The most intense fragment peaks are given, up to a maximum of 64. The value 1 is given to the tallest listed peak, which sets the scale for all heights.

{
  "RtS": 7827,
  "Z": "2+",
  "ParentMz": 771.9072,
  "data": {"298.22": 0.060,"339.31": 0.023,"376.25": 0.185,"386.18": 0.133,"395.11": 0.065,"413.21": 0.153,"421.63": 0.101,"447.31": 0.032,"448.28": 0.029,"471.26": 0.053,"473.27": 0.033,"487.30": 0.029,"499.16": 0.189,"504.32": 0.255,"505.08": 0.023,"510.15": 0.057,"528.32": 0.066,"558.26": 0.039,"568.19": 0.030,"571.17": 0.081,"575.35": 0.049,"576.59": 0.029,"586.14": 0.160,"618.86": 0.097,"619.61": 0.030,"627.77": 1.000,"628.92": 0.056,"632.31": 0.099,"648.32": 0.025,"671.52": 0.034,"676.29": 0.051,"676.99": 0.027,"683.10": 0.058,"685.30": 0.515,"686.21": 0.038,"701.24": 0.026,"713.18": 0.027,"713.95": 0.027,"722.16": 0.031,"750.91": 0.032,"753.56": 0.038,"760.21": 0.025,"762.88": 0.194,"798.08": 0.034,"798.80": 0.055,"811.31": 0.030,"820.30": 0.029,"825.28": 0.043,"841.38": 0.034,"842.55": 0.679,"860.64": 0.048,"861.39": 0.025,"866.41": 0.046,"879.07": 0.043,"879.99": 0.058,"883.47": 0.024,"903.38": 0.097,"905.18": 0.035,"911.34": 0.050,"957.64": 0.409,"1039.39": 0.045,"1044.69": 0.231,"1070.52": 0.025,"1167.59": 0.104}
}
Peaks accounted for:
m/z 376.25: y1 +K(+229.16)
m/z 504.32: y2 +Q
m/z 632.31: y3 +Q
m/z 842.55: y5 +PL
m/z 421.63: y5 2+
m/z 957.64: y6 +D
m/z 1044.69: y7 +S
m/z 627.77: y9 2+ +PL
m/z 685.30: y10 2+ +D
m/z 386.18: b3 +(+42.01)-MDP
m/z 499.16: b4 +L
m/z 586.14: b5 +S
m/z 701.24: b6 +D
m/z 911.34: b8 +PL
m/z 1039.39: b9 +Q
m/z 1167.59: b10 +Q
m/z 487.30: y2-NH3
m/z 618.86: y9-H2O 2+
m/z 568.19: b5-H2O
m/z 471.26: a4
m/z 883.47: a8
m/z 762.88: prec-H2O 2+
Matches:
1) (+42.01)-MDPLSDPLQQK(+229.16) (prob. 0.99)
Molecular formula: C64[13C]4H112N15[15N]O22S
Theoretical neutral mass: 1541.7962 Da
Explained intensity: 71%
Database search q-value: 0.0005
Observed mass: 1541.800 Da

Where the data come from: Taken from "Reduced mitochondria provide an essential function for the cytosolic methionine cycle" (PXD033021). Material from Paratrimastix pyriformis was analysed. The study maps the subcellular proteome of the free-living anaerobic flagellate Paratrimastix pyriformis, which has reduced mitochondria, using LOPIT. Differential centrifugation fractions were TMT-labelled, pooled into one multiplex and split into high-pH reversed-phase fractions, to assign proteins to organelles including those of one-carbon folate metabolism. Digestion of the proteins employed trypsin. The fragmentation method was CID, and the measurements were made on Orbitrap Fusion. Fragment m/z values are accurate only to about 0.5.